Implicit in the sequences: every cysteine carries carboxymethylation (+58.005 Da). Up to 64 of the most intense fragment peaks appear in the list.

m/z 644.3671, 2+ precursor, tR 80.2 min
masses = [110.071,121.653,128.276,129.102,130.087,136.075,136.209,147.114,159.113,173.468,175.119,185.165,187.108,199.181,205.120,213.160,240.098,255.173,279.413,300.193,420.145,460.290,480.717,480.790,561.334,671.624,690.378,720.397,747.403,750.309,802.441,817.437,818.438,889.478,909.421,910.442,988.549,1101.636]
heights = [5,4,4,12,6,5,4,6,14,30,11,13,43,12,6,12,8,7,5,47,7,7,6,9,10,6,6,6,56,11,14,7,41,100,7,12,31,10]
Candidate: SVLVAAGETATLR (99%)
Modifications: none
Monoisotopic mass: 1286.7194 Da
Error: +0.2 ppm
Intensity explained: 67%
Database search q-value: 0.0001
Organism: Homo sapiens
Stretches of unproven order: S1-V2, A10-L12
Annotated peaks:
* 889.478 = y_9
* 747.403 = y_7
* 300.193 = b_3
* 187.108 = b_2
* 818.438 = y_8
* 988.549 = y_10
* 159.113 = a_2
* 185.165 = VL-CO internal
* 213.160 = VL internal
* 175.119 = y_1
* 1101.636 = y_11
* 561.334 = y_5
* 460.290 = y_4
* 690.378 = y_6

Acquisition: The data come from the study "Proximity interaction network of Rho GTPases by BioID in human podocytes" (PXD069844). Derived from Homo sapiens. Sample details: material: immortalized podocytes, streptavidin pulldown; treatment: BioID bait Rac1; genotype: nucleotide-free mutant. The digestion used trypsin. What were the spectra measured on? Orbitrap Fusion.